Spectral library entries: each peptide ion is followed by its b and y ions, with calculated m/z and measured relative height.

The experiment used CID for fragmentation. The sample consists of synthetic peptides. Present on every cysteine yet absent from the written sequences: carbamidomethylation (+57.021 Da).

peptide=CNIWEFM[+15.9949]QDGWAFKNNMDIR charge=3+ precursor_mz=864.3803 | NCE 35
275.081 / 7 (b2)
288.203 / 17 (y2)
381.682 / 1 (y6(2+))
388.165 / 26 (b3)
403.230 / 3 (y3)
519.263 / 3 (y8(2+))
534.270 / 4 (y4)
554.782 / 14 (y9(2+))
574.244 / 10 (b4)
648.313 / 6 (y5)
676.332 / 16 (y11(2+))
703.287 / 13 (b5)
733.846 / 10 (y12(2+))
762.356 / 12 (y6)
850.355 / 13 (b6)
871.393 / 2 (y14(2+))
890.451 / 4 (y7)
915.392 / 2 (b14(2+))
944.927 / 56 (y15(2+))
972.414 / 4 (b15(2+))
997.391 / 6 (b7)
1009.448 / 100 (y16(2+))
1029.435 / 3 (b16(2+))
1037.520 / 6 (y8)
1094.956 / 6 (b17(2+))
1108.557 / 5 (y9)
1125.449 / 3 (b8)
1159.030 / 33 (y18(2+))
1209.011 / 2 (b19(2+))
1240.476 / 6 (b9)
1294.636 / 2 (y10)
1297.498 / 2 (b10)
1351.658 / 6 (y11)
1466.685 / 5 (y12)
1483.577 / 12 (b11)
1554.614 / 3 (b12)
1701.682 / 2 (b13)

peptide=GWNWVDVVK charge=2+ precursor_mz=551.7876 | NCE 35
244.108 / 36 (b2)
246.181 / 7 (y2)
345.250 / 7 (y3)
358.151 / 12 (b3)
373.216 / 1 (y6(2+))
430.237 / 10 (y7(2+))
460.277 / 24 (y4)
523.277 / 4 (y8(2+))
544.230 / 16 (b4)
559.345 / 36 (y5)
643.299 / 10 (b5)
745.424 / 48 (y6)
758.326 / 5 (b6)
857.394 / 10 (b7)
859.467 / 100 (y7)
956.462 / 17 (b8)

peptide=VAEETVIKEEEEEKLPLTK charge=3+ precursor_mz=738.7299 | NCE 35
248.160 / 4 (y2)
286.194 / 1 (y5(2+))
300.155 / 4 (b3)
350.242 / 3 (y6(2+))
361.245 / 2 (y3)
414.763 / 6 (y7(2+))
429.198 / 6 (b4)
458.297 / 33 (y4)
479.284 / 5 (y8(2+))
500.271 / 2 (b9(2+))
530.246 / 5 (b5)
543.806 / 10 (y9(2+))
564.793 / 2 (b10(2+))
571.381 / 19 (y5)
608.327 / 11 (y10(2+))
629.314 / 11 (b6)
672.848 / 12 (y11(2+))
693.835 / 6 (b12(2+))
699.476 / 16 (y6)
742.398 / 2 (b7)
758.357 / 4 (b13(2+))
793.438 / 59 (y13(2+))
822.404 / 4 (b14(2+))
828.519 / 9 (y7)
842.972 / 34 (y14(2+))
870.493 / 6 (b8)
878.946 / 11 (b15(2+))
893.496 / 65 (y15(2+))
927.473 / 3 (b16(2+))
958.017 / 36 (y16(2+))
984.015 / 4 (b17(2+))
999.536 / 7 (b9)
1022.538 / 100 (y17(2+))
1034.538 / 10 (b18(2+))
1058.057 / 42 (y18(2+))
1086.604 / 4 (y9)
1128.578 / 10 (b10)
1215.647 / 5 (y10)
1257.621 / 4 (b11)
1344.689 / 2 (y11)
1386.663 / 4 (b12)
1472.784 / 2 (y12)
1515.706 / 4 (b13)
1585.868 / 1 (y13)
1643.801 / 1 (b14)
1756.885 / 1 (b15)

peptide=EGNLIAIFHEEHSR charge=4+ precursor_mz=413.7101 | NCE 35
175.119 / 1 (y1)
187.071 / 1 (b2)
200.109 / 1 (y3(2+))
219.770 / 1 (y5(3+))
262.151 / 1 (y2)
264.630 / 3 (y4(2+))
301.114 / 2 (b3)
314.479 / 1 (y7(3+))
329.151 / 1 (y5(2+))
397.681 / 18 (y6(2+))
399.210 / 3 (y3)
413.547 / 1 (y10(3+))
414.198 / 1 (b4)
464.230 / 16 (b12(3+))
471.215 / 35 (y7(2+))
489.256 / 8 (y12(3+))
493.241 / 3 (b13(3+))
498.269 / 1 (b9(2+))
508.264 / 3 (y13(3+))
527.757 / 65 (y8(2+))
528.253 / 39 (y4)
563.275 / 100 (y9(2+))
598.320 / 1 (b6)
619.817 / 2 (y10(2+))
627.312 / 1 (b11(2+))
657.295 / 3 (y5)
676.359 / 1 (y11(2+))
695.841 / 1 (b12(2+))
711.404 / 1 (b7)
739.357 / 1 (b13(2+))
794.354 / 1 (y6)
941.422 / 1 (y7)
995.531 / 1 (b9)

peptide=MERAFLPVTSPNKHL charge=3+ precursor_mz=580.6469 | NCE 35
199.132 / 1 (y3(2+))
209.099 / 1 (b3(2+))
256.153 / 1 (y4(2+))
261.090 / 2 (b2)
269.161 / 6 (y2)
304.679 / 10 (y5(2+))
318.152 / 2 (b5(2+))
348.195 / 10 (y6(2+))
374.694 / 9 (b6(2+))
397.256 / 3 (y3)
398.719 / 11 (y7(2+))
417.191 / 5 (b3)
423.221 / 59 (b7(2+))
448.253 / 4 (y8(2+))
472.755 / 12 (b8(2+))
488.229 / 13 (b4)
496.780 / 48 (y9(2+))
511.299 / 5 (y4)
523.279 / 33 (b9(2+))
553.322 / 26 (y10(2+))
608.352 / 29 (y5)
615.321 / 2 (b11(2+))
635.297 / 11 (b5)
662.375 / 5 (y12(2+))
672.342 / 5 (b12(2+))
695.383 / 25 (y6)
736.390 / 6 (b13(2+))
740.425 / 6 (y13(2+))
748.381 / 91 (b6)
796.431 / 100 (y7)
804.919 / 30 (b14(2+))
804.946 / 30 (y14(2+))
845.434 / 3 (b7)
895.500 / 7 (y8)
944.502 / 20 (b8)
992.552 / 9 (y9)
1045.550 / 6 (b9)
1105.636 / 1 (y10)
1132.582 / 4 (b10)
1229.635 / 1 (b11)
1343.678 / 1 (b12)
1471.773 / 1 (b13)

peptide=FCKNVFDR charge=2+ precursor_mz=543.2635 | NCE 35
175.119 / 12 (y1)
268.645 / 1 (y4(2+))
275.626 / 1 (b4(2+))
290.146 / 6 (y2)
308.106 / 41 (b2)
325.160 / 1 (b5(2+))
389.714 / 21 (y6(2+))
436.201 / 6 (b3)
437.214 / 28 (y3)
456.208 / 1 (b7(2+))
469.729 / 52 (y7(2+))
536.283 / 20 (y4)
550.244 / 4 (b4)
649.313 / 11 (b5)
650.326 / 88 (y5)
778.421 / 100 (y6)
796.381 / 3 (b6)
911.408 / 23 (b7)
938.451 / 3 (y7)

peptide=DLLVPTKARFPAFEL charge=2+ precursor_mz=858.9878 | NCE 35
261.145 / 1 (y2)
342.202 / 21 (b3)
384.237 / 1 (b7(2+))
408.213 / 1 (y3)
440.240 / 1 (y7(2+))
441.271 / 6 (b4)
479.250 / 1 (y4)
538.324 / 1 (b5)
539.806 / 2 (y9(2+))
571.340 / 1 (b10(2+))
576.303 / 5 (y5)
590.330 / 2 (y10(2+))
638.856 / 48 (y11(2+))
655.385 / 2 (b12(2+))
688.390 / 16 (y12(2+))
723.371 / 8 (y6)
728.919 / 4 (b13(2+))
744.932 / 10 (y13(2+))
767.466 / 2 (b7)
793.440 / 25 (b14(2+))
801.474 / 23 (y14(2+))
838.503 / 6 (b8)
879.472 / 6 (y7)
950.509 / 12 (y8)
994.604 / 5 (b9)
1078.604 / 4 (y9)
1141.673 / 7 (b10)
1179.652 / 4 (y10)
1238.726 / 1 (b11)
1276.705 / 100 (y11)
1309.763 / 1 (b12)
1375.773 / 5 (y12)
1456.831 / 1 (b13)
1488.857 / 1 (y13)
1585.874 / 1 (b14)

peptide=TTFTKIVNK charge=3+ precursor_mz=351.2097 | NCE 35
131.081 / 1 (y2(2+))
147.113 / 1 (y1)
180.616 / 1 (y3(2+))
203.103 / 17 (b2)
237.158 / 6 (y4(2+))
261.156 / 2 (y2)
290.160 / 1 (b5(2+))
301.205 / 2 (y5(2+))
350.171 / 1 (b3)
351.729 / 1 (y6(2+))
360.224 / 4 (y3)
396.237 / 1 (b7(2+))
425.263 / 100 (y7(2+))
451.219 / 1 (b4)
453.258 / 1 (b8(2+))
473.308 / 4 (y4)
475.787 / 21 (y8(2+))
579.314 / 1 (b5)
601.403 / 1 (y5)
692.398 / 1 (b6)
702.451 / 1 (y6)
791.466 / 1 (b7)

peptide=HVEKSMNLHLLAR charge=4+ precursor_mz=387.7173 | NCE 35
119.071 / 1 (b2(2+))
175.119 / 3 (y1)
180.124 / 1 (y3(2+))
237.135 / 13 (b2)
241.494 / 1 (y6(3+))
246.156 / 13 (y2)
247.640 / 3 (b4(2+))
276.134 / 1 (b7(3+))
291.156 / 2 (b5(2+))
305.195 / 5 (y5(2+))
352.199 / 4 (y9(3+))
359.240 / 34 (y3)
359.515 / 34 (b9(3+))
361.737 / 3 (y6(2+))
366.177 / 3 (b3)
397.210 / 1 (b10(3+))
413.697 / 1 (b7(2+))
418.759 / 9 (y7(2+))
434.904 / 100 (b11(3+))
437.912 / 3 (y11(3+))
458.583 / 1 (b12(3+))
470.239 / 2 (b8(2+))
470.934 / 32 (y12(3+))
472.324 / 34 (y4)
484.279 / 11 (y8(2+))
494.272 / 9 (b4)
527.795 / 12 (y9(2+))
538.769 / 48 (b9(2+))
581.304 / 1 (b5)
591.842 / 1 (y10(2+))
609.383 / 3 (y5)
651.853 / 1 (b11(2+))
656.364 / 1 (y11(2+))
687.372 / 1 (b12(2+))
712.345 / 1 (b6)
722.467 / 1 (y6)
826.388 / 1 (b7)
836.510 / 1 (y7)
939.472 / 1 (b8)
1054.583 / 1 (y9)

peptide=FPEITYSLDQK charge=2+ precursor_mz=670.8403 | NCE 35
245.128 / 11 (b2)
275.171 / 18 (y2)
295.661 / 1 (y5(2+))
374.171 / 20 (b3)
377.193 / 1 (y6(2+))
390.198 / 9 (y3)
427.716 / 1 (y7(2+))
484.258 / 1 (y8(2+))
487.255 / 16 (b4)
503.282 / 8 (y4)
548.780 / 1 (y9(2+))
588.303 / 17 (b5)
590.314 / 29 (y5)
597.306 / 100 (y10(2+))
751.366 / 6 (b6)
753.378 / 36 (y6)
838.398 / 3 (b7)
854.425 / 89 (y7)
951.482 / 4 (b8)
967.509 / 39 (y8)
1066.509 / 52 (b9)
1096.552 / 40 (y9)
1193.605 / 5 (y10)
1194.568 / 6 (b10)

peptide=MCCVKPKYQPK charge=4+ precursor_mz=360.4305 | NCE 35
147.113 / 1 (y1)
244.166 / 1 (y2)
254.150 / 1 (y6(3+))
268.147 / 1 (y4(2+))
292.078 / 1 (b2)
296.848 / 1 (y7(3+))
302.145 / 1 (b7(3+))
329.871 / 1 (y8(3+))
332.195 / 1 (y5(2+))
340.140 / 1 (b5(2+))
356.499 / 1 (b8(3+))
372.224 / 1 (y3)
380.721 / 5 (y6(2+))
383.215 / 6 (y9(3+))
388.666 / 1 (b6(2+))
399.186 / 1 (b9(3+))
431.536 / 8 (b10(3+))
436.558 / 100 (y10(3+))
444.769 / 1 (y7(2+))
452.109 / 1 (b3)
452.714 / 1 (b7(2+))
494.303 / 2 (y8(2+))
534.245 / 1 (b8(2+))
535.287 / 1 (y4)
551.177 / 1 (b4)
574.318 / 1 (y9(2+))
598.275 / 1 (b9(2+))
646.801 / 1 (b10(2+))
663.382 / 1 (y5)
679.272 / 1 (b5)
760.435 / 1 (y6)
776.325 / 1 (b6)
888.530 / 1 (y7)
904.420 / 1 (b7)